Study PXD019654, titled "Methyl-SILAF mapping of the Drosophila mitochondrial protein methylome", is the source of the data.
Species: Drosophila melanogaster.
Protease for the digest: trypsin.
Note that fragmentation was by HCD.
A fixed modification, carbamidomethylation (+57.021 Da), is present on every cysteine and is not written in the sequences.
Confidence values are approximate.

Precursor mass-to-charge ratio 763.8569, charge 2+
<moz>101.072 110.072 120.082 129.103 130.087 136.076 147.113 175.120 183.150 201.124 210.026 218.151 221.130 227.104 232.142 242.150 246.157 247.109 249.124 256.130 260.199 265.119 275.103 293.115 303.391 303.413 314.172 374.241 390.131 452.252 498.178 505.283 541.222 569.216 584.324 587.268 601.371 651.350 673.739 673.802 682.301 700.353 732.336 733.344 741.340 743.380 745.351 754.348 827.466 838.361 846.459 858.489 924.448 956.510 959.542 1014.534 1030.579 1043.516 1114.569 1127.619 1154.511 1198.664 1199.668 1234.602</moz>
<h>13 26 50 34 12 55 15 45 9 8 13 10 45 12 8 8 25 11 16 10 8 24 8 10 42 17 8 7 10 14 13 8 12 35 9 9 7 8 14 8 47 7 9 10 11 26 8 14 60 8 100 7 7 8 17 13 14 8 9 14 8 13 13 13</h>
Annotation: 136.076 is immonium Y; 175.120 is y1; 265.119 is a2; 275.103 is b2-18; 293.115 is b2; 314.172 is ELA internal; 390.131 is b3-18; 601.371 is y5; 827.466 is y7; 956.510 is y8; 1234.602 is y10
Proposed peptides:
* EYDYEPELAELR, 90%
Modifications: none; Chemical formula: C68H99N15O25; Monoisotopic mass: 1525.6937 Da; Precursor mass error: +3.7 ppm; Explained intensity: 22%; Cleavages seen: 5 of 11; Organism: Drosophila melanogaster